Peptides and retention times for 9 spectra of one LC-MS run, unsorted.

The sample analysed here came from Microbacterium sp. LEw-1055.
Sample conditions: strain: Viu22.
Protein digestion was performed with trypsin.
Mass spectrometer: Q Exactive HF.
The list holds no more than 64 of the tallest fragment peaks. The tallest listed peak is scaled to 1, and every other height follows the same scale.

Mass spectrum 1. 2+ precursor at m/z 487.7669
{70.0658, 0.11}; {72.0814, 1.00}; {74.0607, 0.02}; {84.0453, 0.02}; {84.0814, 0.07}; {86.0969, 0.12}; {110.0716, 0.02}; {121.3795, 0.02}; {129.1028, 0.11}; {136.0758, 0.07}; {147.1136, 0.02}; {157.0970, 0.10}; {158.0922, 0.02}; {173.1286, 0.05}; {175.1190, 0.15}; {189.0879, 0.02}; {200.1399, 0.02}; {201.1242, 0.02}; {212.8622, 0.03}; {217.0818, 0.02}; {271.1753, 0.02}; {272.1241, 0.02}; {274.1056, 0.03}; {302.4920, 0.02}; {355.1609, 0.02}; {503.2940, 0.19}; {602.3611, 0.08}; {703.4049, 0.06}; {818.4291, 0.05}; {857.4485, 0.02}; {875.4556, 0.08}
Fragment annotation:
175.1190	y1 +R
503.2940	y4 +TNL
602.3611	y5 +V
703.4049	y6 +T
818.4291	y7 +D
875.4556	y8 +G
157.0970	b2 +VG
272.1241	b3 +D
158.0922	y1-NH3
271.1753	y2-NH3
857.4485	y8-H2O
355.1609	b4-H2O
129.1028	a2
173.1286	int TV-CO
189.0879	int DT-CO
201.1242	int TV
217.0818	int DT
274.1056	int GDT
72.0814	immonium V
74.0607	immonium T
86.0969	immonium L/I
Top hit: VGDTVTNLR
How sure: 0.99
Could also be: none close
Elution time: 28.8 minutes

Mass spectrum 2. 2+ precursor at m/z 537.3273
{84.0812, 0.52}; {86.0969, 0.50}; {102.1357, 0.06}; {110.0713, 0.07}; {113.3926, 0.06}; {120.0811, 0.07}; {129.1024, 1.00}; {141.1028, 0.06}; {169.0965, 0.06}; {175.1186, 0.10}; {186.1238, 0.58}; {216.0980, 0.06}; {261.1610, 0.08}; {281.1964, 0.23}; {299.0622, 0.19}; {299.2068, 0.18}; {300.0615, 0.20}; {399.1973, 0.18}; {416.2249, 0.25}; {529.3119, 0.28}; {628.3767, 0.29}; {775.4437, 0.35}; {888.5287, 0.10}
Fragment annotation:
175.1186	y1 +R
416.2249	y4 +PSG
529.3119	y5 +L
628.3767	y6 +V
775.4437	y7 +F
888.5287	y8 +L
186.1238	b2 +GK
299.2068	b3 +L
399.1973	y4-NH3
169.0965	b2-NH3
281.1964	b3-H2O
261.1610	int LF
84.0812	immonium K-NH3
86.0969	immonium L/I
120.0811	immonium F
Top hit: GKLFVLPSGR
How sure: 0.99
Could also be: none close
Elution time: 49.6 minutes

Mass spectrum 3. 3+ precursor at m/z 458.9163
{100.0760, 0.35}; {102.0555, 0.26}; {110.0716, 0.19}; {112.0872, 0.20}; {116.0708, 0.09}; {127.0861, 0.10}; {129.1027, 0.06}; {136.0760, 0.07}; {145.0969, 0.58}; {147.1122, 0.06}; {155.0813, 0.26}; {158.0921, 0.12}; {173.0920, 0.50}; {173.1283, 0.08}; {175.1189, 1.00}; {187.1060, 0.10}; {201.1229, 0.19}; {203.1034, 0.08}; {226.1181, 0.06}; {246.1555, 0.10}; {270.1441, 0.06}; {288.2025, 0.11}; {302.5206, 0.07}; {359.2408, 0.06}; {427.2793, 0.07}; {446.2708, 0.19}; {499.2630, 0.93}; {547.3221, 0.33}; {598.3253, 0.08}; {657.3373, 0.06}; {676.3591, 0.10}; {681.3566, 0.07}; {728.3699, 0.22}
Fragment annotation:
175.1189	y1 +R
246.1555	y2 +A
359.2408	y3 +I
446.2708	y4 +S
547.3221	y5 +T
676.3591	y6 +E
499.2630	b5
598.3253	b6 +V
158.0921	y1-NH3
681.3566	b7-H2O
173.1283	int VT-CO
201.1229	int VT
102.0555	immonium E
112.0872	immonium R-NH3
Top hit: RGIGDVTETSIAR
How sure: 0.99
Could also be: none close
Elution time: 38.2 minutes

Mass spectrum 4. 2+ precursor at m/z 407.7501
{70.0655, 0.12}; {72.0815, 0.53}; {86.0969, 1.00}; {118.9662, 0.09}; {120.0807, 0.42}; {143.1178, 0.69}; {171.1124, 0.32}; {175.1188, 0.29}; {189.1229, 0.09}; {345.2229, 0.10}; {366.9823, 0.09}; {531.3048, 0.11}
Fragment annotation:
175.1188	y1 +R
345.2229	y3 +AV
531.3048	y4 +W
171.1124	b2 +AV
143.1178	a2
72.0815	immonium V
86.0969	immonium L/I
Top hit: AVIWAVR
How sure: 0.95
Could also be: none close
Elution time: 57.0 minutes

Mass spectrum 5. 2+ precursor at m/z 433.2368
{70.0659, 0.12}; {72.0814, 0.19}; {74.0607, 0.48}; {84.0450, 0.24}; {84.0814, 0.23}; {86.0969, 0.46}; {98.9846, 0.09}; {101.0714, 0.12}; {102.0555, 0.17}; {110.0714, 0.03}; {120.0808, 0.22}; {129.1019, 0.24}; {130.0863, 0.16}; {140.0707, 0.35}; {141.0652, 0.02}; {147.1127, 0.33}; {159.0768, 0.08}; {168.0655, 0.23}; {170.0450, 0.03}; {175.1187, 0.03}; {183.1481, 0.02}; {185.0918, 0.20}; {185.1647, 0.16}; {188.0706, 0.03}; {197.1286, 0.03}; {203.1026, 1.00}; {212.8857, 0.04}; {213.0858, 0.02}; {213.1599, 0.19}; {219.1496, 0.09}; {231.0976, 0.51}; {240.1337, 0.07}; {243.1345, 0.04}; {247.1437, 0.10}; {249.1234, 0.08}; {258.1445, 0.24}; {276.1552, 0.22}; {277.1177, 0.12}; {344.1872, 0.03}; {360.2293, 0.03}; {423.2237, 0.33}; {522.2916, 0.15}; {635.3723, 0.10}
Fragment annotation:
147.1127	y1 +K
276.1552	y2 +E
423.2237	y3 +F
522.2916	y4 +V
635.3723	y5 +I
231.0976	b2 +TE
129.1019	y1-H2O
130.0863	y1-NH3
258.1445	y2-H2O
213.0858	b2-H2O
74.0607	a1
203.1026	a2
185.1647	int IV-CO
213.1599	int IV
219.1496	int VF-CO
243.1345	int EI
247.1437	int VF
249.1234	int FE-CO
277.1177	int FE
360.2293	int IVF
72.0814	immonium V
84.0450	immonium E-H2O
84.0814	immonium K-NH3
86.0969	immonium L/I
102.0555	immonium E
120.0808	immonium F
Top hit: TEIVFEK
How sure: 0.99
Could also be: none close
Elution time: 40.0 minutes

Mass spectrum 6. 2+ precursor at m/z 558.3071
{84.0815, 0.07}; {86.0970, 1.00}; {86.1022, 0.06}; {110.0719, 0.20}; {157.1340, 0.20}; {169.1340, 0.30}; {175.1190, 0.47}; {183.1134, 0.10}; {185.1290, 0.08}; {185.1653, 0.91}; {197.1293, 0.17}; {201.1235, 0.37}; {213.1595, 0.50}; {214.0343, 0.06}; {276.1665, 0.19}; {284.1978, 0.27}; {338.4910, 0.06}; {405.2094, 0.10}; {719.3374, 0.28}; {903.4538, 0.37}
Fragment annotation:
175.1190	y1 +R
276.1665	y2 +T
405.2094	y3 +E
719.3374	y6 +AQD
903.4538	y8 +AL
213.1595	b2 +LV
284.1978	b3 +A
185.1653	a2
157.1340	int AL-CO
185.1290	int AL
86.0970	immonium L/I
Top hit: LVALAQDETR
How sure: 0.99
Could also be: none close
Elution time: 35.8 minutes

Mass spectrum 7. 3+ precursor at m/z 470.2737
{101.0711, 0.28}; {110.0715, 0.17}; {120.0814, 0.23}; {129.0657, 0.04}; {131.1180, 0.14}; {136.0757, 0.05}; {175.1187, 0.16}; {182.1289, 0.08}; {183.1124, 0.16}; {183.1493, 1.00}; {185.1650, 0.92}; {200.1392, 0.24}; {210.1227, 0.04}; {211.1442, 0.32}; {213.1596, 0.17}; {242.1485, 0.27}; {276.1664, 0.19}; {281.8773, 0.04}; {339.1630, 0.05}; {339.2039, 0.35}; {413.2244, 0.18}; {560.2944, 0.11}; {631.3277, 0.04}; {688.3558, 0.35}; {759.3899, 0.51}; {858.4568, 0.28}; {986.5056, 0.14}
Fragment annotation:
175.1187	y1 +R
276.1664	y2 +T
413.2244	y3 +H
560.2944	y4 +F
631.3277	y5 +A
688.3558	y6 +G
759.3899	y7 +A
858.4568	y8 +V
986.5056	y9 +Q
213.1596	b2 +VI
185.1650	a2
129.0657	int AG
183.1493	int IP-CO
211.1442	int IP
242.1485	int LQ
339.2039	int PLQ
101.0711	immonium Q
110.0715	immonium H
120.0814	immonium F
Top hit: VIPLQVAGAFHTR
How sure: 0.99
Could also be: none close
Elution time: 63.7 minutes

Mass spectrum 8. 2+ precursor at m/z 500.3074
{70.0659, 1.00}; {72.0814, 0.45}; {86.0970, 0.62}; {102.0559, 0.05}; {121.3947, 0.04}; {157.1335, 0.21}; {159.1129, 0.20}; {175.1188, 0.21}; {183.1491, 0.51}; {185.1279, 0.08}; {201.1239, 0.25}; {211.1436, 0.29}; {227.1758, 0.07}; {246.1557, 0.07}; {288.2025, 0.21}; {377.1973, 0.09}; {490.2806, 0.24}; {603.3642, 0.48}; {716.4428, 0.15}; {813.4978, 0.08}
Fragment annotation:
175.1188	y1 +R
246.1557	y2 +A
377.1973	y3 +M
490.2806	y4 +I
603.3642	y5 +L
716.4428	y6 +L
813.4978	y7 +P
159.1129	a2
183.1491	int PL-CO
211.1436	int PL
227.1758	int LL
70.0659	immonium P
72.0814	immonium V
86.0970	immonium L/I
Top hit: VSPLLIMAR
How sure: 0.90
Could also be: none close
Elution time: 73.9 minutes

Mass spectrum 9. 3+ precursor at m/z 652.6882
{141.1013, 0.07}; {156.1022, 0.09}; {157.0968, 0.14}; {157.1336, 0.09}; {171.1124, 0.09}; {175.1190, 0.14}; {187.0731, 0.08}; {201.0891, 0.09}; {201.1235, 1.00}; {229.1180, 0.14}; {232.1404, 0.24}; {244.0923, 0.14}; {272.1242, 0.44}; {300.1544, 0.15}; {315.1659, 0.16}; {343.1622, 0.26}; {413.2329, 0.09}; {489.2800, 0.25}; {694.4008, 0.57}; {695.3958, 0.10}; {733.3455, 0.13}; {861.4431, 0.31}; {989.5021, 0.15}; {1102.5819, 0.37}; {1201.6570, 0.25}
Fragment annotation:
175.1190	y1 +R
232.1404	y2 +G
489.2800	y4 +KE
733.3455	y6 +ED
861.4431	y7 +K
989.5021	y8 +Q
1102.5819	y9 +L
1201.6570	y10 +V
157.0968	b2 +VG
272.1242	b3 +D
343.1622	b4 +A
315.1659	a4
171.1124	int AV
187.0731	int DA
201.0891	int EA
201.1235	int VE-CO
229.1180	int VE
244.0923	int GDA
300.1544	int AVE
Top hit: VGDAVEALVLQKEDKEGR
How sure: 0.99
Could also be: none close
Elution time: 53.5 minutes